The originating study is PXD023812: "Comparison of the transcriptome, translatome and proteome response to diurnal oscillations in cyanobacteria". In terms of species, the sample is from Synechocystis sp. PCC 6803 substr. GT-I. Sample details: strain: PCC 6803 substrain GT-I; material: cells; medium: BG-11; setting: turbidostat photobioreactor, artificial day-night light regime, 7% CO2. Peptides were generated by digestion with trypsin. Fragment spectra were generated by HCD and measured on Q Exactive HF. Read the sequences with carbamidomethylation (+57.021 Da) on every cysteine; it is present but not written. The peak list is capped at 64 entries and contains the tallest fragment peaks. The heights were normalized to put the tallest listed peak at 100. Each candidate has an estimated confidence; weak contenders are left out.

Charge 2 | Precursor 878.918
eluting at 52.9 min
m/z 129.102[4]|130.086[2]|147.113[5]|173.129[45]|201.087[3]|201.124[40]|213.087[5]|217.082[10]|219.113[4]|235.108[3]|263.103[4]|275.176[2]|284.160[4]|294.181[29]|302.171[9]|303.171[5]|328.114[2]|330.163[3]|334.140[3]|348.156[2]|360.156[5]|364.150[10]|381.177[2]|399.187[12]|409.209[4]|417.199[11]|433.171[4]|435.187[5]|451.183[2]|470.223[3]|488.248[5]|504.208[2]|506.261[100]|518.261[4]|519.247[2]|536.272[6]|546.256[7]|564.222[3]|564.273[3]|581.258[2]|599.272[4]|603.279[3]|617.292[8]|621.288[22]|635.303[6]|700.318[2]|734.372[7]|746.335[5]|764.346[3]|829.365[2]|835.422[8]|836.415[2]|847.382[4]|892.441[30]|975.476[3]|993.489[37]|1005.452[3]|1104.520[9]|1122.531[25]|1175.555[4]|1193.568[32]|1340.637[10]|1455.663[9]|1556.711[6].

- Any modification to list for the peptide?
  None to report.

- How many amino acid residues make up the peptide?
  Length: 16 residues.

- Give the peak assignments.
  147.113 [y1]; 294.181 [y2]; 409.209 [y3]; 506.261 [y4]; 621.288 [y5]; 734.372 [y6]; 835.422 [y7]; 892.441 [y8]; 993.489 [y9]; 1122.531 [y10]; 1193.568 [y11]; 1340.637 [y12]; 1455.663 [y13]; 1556.711 [y14]; 201.124 [b2]; 302.171 [b3]; 417.199 [b4]; 635.303 [b6]; 764.346 [b7]; 129.102 [y1-H2O]; 130.086 [y1-NH3]; 488.248 [y4-H2O]; 603.279 [y5-H2O]; 975.476 [y9-H2O]; 1104.520 [y10-H2O]; 1175.555 [y11-H2O]; 284.160 [b3-H2O]; 399.187 [b4-H2O]; 546.256 [b5-H2O]; 617.292 [b6-H2O]; 746.335 [b7-H2O]; 847.382 [b8-H2O]; 1005.452 [b10-H2O]; 173.129 [a2]; 201.087 [int(AE)]; 213.087 [int(DP)]; 217.082 [int(TD)]; 219.113 [int(FA)]; 235.108 [int(DF-CO)]; 263.103 [int(DF)]; 328.114 [int(DPD)]; 330.163 [int(LTD)]; 334.140 [int(DFA)]; 348.156 [int(FAE)]; 360.156 [int(PDF)]; 364.150 [int(TDF)]; 435.187 [int(TDFA)]

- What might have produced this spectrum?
  SLTDFAETGTIDPDFK
Confidence: firm, 99%

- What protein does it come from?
  Slr1944 protein (slr1944, P74506), residues 47 to 62.

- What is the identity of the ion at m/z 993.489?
  m/z 993.489 = y9; the last 9 residues (TGTIDPDFK), charge 1+.

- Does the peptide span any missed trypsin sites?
  Missed cleavages: none.